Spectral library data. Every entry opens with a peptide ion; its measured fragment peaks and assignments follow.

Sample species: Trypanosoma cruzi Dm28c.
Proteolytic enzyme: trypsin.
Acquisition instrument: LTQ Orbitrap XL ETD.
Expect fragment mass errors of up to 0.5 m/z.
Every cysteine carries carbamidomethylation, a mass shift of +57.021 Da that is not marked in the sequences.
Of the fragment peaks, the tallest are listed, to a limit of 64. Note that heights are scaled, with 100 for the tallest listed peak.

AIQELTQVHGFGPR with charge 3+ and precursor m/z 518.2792
157.1 = 3.9
184.9 = 5.8
230.3 = 2.9
258.2 = 2.2
313.3 = 6.2 "b3"
329.3 = 3.2
335.8 = 5.7
371.3 = 2.8
385.3 = 6.6
402.1 = 2.5
403.3 = 2.8
416.9 = 3.6
418.1 = 2.4
433.3 = 2.9
440.5 = 5.1
442.2 = 4.3
443.5 = 3.8
444.3 = 4.2
445.3 = 7.5
449.1 = 9.9 "y8 2+"
449.9 = 4.2
451.1 = 60.9
452.0 = 3.4
453.0 = 2.5
455.3 = 3.4
457.0 = 52.9 "y12 3+"
457.6 = 2.7
460.5 = 2.8
461.4 = 2.3
468.0 = 3.5
472.3 = 2.3
473.3 = 5.7
474.5 = 3.6
482.2 = 4.2
483.3 = 3.5
487.4 = 3.4
490.3 = 5.5
491.2 = 3.9
491.9 = 2.8
532.3 = 3.1
533.3 = 7.0 "y5"
555.3 = 6.3 "b5"
556.5 = 26.1 "y10 2+"
590.5 = 2.2
603.3 = 5.4
611.9 = 8.0
621.0 = 59.0 "y11 2+"
622.1 = 3.7
627.0 = 2.3
633.6 = 2.7
638.4 = 2.2
652.4 = 2.4
656.5 = 2.5
661.0 = 2.8
667.1 = 4.5
670.4 = 4.1 "y6"
671.4 = 3.4
676.2 = 29.5 "y12-H2O 2+ or y12-NH3 2+"
676.9 = 14.1
685.0 = 100.0 "y12 2+"
685.9 = 6.0
690.6 = 4.9
769.5 = 3.2 "y7"
786.4 = 3.3
P(correct): 99%

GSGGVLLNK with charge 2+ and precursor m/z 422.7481
175.1 = 11.8
187.1 = 9.7
246.1 = 21.2
259.1 = 9.4 "b4"
261.1 = 17.2 "y2"
294.2 = 11.8
312.3 = 15.1
323.2 = 11.9
336.2 = 12.2
340.2 = 28.9 "b5-H2O"
341.3 = 10.0
350.9 = 16.2
352.2 = 9.4
357.3 = 12.2
358.3 = 24.5 "b5"
359.3 = 35.2
360.2 = 17.5
361.2 = 17.5
362.3 = 9.8
363.3 = 14.2
364.4 = 16.7
365.4 = 21.1
366.3 = 13.9
370.0 = 12.2
374.2 = 35.6 "y3"
375.3 = 14.0
376.3 = 26.8
377.2 = 49.4
378.2 = 27.4
379.2 = 13.0
382.4 = 17.1
383.2 = 9.5
385.4 = 12.3
386.4 = 21.9
387.2 = 30.0
388.2 = 18.2
389.3 = 11.6
390.4 = 18.1
391.4 = 25.6
392.3 = 17.6
393.3 = 24.7
394.3 = 33.2 "y8 2+"
395.3 = 27.8
396.4 = 23.9
399.3 = 10.8
453.2 = 13.2 "b6-H2O"
469.2 = 15.9
470.4 = 10.6
471.3 = 11.3 "b6"
487.5 = 100.0 "y4"
488.3 = 33.4 "y4 isotope"
493.5 = 11.5
502.3 = 15.7
503.3 = 11.5
525.4 = 52.5
526.4 = 14.6
531.4 = 17.9
547.5 = 55.7
548.4 = 14.3
582.3 = 13.1
584.4 = 13.2 "b7"
586.4 = 10.7 "y5"
643.4 = 14.6 "y6"
700.4 = 38.0 "y7"
P(correct): 99%

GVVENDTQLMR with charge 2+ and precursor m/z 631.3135
229.2 = 10.7
256.1 = 10.0 "b3"
306.2 = 26.1 "y2"
357.3 = 8.5
385.2 = 13.0 "b4"
386.5 = 9.1
419.3 = 38.5 "y3"
420.4 = 9.3 "y3 isotope"
493.2 = 12.3
503.6 = 9.8
505.2 = 27.0
513.9 = 8.9
525.1 = 19.6
535.5 = 18.5
544.5 = 41.4
545.3 = 11.7
547.3 = 31.8 "y4"
548.5 = 9.3 "y4 isotope"
553.4 = 100.0 "y9 2+"
557.3 = 14.5
569.4 = 12.7
573.3 = 12.8
577.6 = 10.7
581.9 = 12.6
585.3 = 21.7
586.4 = 20.1
587.7 = 9.4
589.0 = 12.0
591.0 = 8.5
593.3 = 8.9
594.9 = 17.8
596.2 = 19.8 "b6-H2O"
597.2 = 15.9
600.1 = 23.6
601.2 = 10.2
602.1 = 15.8
603.4 = 16.2
604.5 = 23.6
648.4 = 34.6 "y5"
689.2 = 11.3
693.8 = 10.0
698.4 = 14.7
731.2 = 10.5
732.3 = 8.6
750.5 = 16.9
763.4 = 31.1 "y6"
764.5 = 11.2 "y6 isotope"
802.6 = 9.2
803.4 = 28.2
826.4 = 9.7
843.5 = 17.6 "b8"
877.4 = 87.9 "y7"
878.4 = 20.9 "y7 isotope"
889.5 = 8.7
931.5 = 11.2
939.4 = 9.6
956.4 = 14.7 "b9"
988.4 = 10.3
1002.4 = 20.4
1006.4 = 61.8 "y8"
1007.4 = 25.9 "y8 isotope"
1087.4 = 28.9 "b10"
1088.5 = 26.9
1105.5 = 14.5 "y9"
P(correct): 99%

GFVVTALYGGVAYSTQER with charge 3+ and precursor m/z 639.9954
259.1 = 10.9
304.2 = 30.8 "y2 or b3"
375.3 = 10.1 "a4"
403.1 = 23.4
432.3 = 21.8 "y3"
448.3 = 22.4
458.0 = 19.2
504.3 = 27.8 "b5"
533.1 = 53.9 "b11 2+"
534.3 = 32.4
554.4 = 10.5
557.3 = 14.3 "b6-H2O"
558.5 = 10.1
560.4 = 10.5
568.4 = 19.8 "b12 2+"
575.3 = 26.7 "b6"
584.3 = 17.0
597.0 = 11.9
597.8 = 14.5
604.7 = 11.7
606.6 = 10.3
610.2 = 10.4
611.3 = 14.2
654.1 = 17.3
655.2 = 10.3
665.1 = 11.8
670.4 = 16.8 "b7-H2O"
672.4 = 66.1 "y12 2+"
688.4 = 52.5 "b7"
689.6 = 25.5
690.4 = 10.4
693.3 = 12.9 "b14 2+"
698.7 = 14.9
699.4 = 13.8
708.1 = 45.8 "y13 2+"
709.1 = 13.3
735.0 = 24.7 "b15-H2O 2+"
740.6 = 27.5
758.5 = 90.7 "y14 2+"
765.5 = 18.4
783.3 = 92.8 "y6"
784.3 = 21.4 "y6 isotope"
789.9 = 38.8
793.4 = 11.5
808.1 = 100.0 "y15 2+ or b16 2+"
809.2 = 11.3
810.4 = 30.7
832.5 = 14.5
833.5 = 11.4
839.5 = 25.7
843.5 = 10.2
851.5 = 28.7 "b8"
854.4 = 45.0 "y7"
855.5 = 15.5 "y7 isotope"
857.4 = 41.6 "y16 2+"
858.2 = 35.0
872.9 = 14.5
894.5 = 11.8
908.5 = 10.6 "b9"
966.7 = 14.7
1064.6 = 19.5 "b11"
1065.6 = 16.9
1067.6 = 12.3 "y10"
1135.7 = 18.2 "b12"
P(correct): 99%

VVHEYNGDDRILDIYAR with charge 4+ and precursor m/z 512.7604
246.1 = 12.5 "y2"
261.5 = 6.3
340.9 = 6.7
349.3 = 13.2
371.6 = 10.0 "b6 2+"
377.9 = 7.3
400.3 = 7.1 "b7 2+"
405.3 = 13.7
409.2 = 85.7 "y3"
410.2 = 21.9 "y3 isotope"
411.2 = 6.5
449.4 = 12.0
457.5 = 9.0
458.4 = 7.1
459.1 = 7.3
462.4 = 8.0
465.3 = 6.4 "b4"
467.1 = 8.5
471.5 = 8.1
475.7 = 45.6
477.4 = 7.3
479.9 = 11.1
480.9 = 7.1
483.4 = 6.9
484.3 = 6.3
485.3 = 9.2
486.7 = 6.2
522.3 = 16.0 "y4"
523.4 = 8.0
568.0 = 36.5 "y9 2+"
585.0 = 6.1
607.9 = 17.4
611.6 = 28.7
617.7 = 15.2
624.4 = 6.6
625.4 = 36.0 "y10 2+"
626.6 = 11.9
627.4 = 10.8
628.3 = 7.5
637.4 = 27.4 "y5"
638.3 = 11.4 "y5 isotope"
641.3 = 21.2
645.0 = 23.5
646.1 = 6.8
650.0 = 24.4 "b11 2+"
650.8 = 9.5
654.0 = 66.4 "y11 2+"
655.0 = 13.1
664.5 = 26.3
675.1 = 33.4
675.9 = 11.7
706.2 = 6.6
707.1 = 7.1
710.9 = 14.8 "y12 2+"
712.0 = 6.4
713.1 = 22.1
755.5 = 61.2
756.3 = 10.0
764.0 = 100.0 "b13 2+"
764.9 = 22.4
811.7 = 11.0
812.7 = 6.3
820.6 = 19.8 "b14 2+"
821.5 = 6.5
P(correct): 99%

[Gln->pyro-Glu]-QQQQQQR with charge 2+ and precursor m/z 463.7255
175.1 = 14.5 "y1"
240.1 = 21.3 "b2"
257.1 = 12.0
303.2 = 41.3 "y2"
327.2 = 11.1
335.4 = 27.0
340.2 = 11.0 "a3"
344.2 = 18.9 "y5 2+"
350.2 = 12.6 "b3-H2O"
351.2 = 14.5 "b3-NH3"
359.2 = 10.4
368.2 = 47.7 "b3"
369.3 = 11.6 "b3 isotope"
371.3 = 10.8
375.3 = 14.2
377.1 = 11.2
384.3 = 10.3
385.3 = 12.2
388.3 = 11.1
389.2 = 10.3
390.3 = 11.1
391.4 = 12.7
394.3 = 11.2
399.3 = 30.2
400.2 = 19.2
401.2 = 19.8
402.2 = 13.5
403.3 = 14.9
404.3 = 18.6
405.3 = 15.2
406.3 = 14.8
408.4 = 11.4 "y6 2+"
410.4 = 14.8
411.4 = 12.4
413.4 = 11.0
414.3 = 31.0
415.3 = 11.3
416.2 = 14.9
417.2 = 35.6
418.2 = 49.0
419.3 = 36.1
420.4 = 14.1
422.5 = 17.7
423.4 = 21.7
425.3 = 15.8
426.4 = 15.1
427.3 = 29.1
428.3 = 36.7
429.3 = 35.4
430.1 = 57.5
431.3 = 100.0 "y3"
432.4 = 39.5 "y3 isotope"
433.3 = 29.5
434.3 = 30.5
435.2 = 31.6
436.3 = 38.0
437.3 = 25.7
438.3 = 17.2
440.3 = 15.5
496.2 = 33.8 "b4"
542.2 = 19.8
559.3 = 41.1 "y4"
624.3 = 24.4 "b5"
752.3 = 12.7 "b6"
P(correct): 99%